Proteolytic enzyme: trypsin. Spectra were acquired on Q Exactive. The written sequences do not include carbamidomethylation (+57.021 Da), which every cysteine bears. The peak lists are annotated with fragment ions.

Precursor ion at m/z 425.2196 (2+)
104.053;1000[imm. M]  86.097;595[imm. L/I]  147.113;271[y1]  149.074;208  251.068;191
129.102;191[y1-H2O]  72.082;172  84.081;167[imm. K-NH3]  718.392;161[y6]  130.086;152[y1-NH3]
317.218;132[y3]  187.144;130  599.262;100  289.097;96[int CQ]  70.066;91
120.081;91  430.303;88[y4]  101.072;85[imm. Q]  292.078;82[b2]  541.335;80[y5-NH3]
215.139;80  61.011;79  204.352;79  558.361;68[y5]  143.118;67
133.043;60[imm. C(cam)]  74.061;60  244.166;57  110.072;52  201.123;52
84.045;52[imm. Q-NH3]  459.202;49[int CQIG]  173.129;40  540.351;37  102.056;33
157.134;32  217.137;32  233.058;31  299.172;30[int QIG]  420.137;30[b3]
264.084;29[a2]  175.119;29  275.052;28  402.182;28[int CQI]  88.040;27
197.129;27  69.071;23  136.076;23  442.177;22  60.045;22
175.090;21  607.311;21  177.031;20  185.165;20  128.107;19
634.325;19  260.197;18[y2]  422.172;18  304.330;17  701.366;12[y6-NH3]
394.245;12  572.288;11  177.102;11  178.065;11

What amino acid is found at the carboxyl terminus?
Lysine, i.e. K.

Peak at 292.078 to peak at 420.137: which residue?
Measured gap 128.059 versus residue mass 128.059: a match to glutamine (Q).

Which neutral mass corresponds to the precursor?
848.425 Da, found by subtracting 1.00728 from the m/z and multiplying the difference by 2.

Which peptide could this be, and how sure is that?
MCQIGIK - 99%

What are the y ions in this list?
y1, y2, y3, y4, y5 and y6.

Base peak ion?
It is imm. M at m/z 104.053: the immonium ion of methionine.

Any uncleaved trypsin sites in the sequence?
It has none.

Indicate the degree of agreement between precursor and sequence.
Using the theoretical m/z of 425.2197, one obtains an error of -0.2 ppm.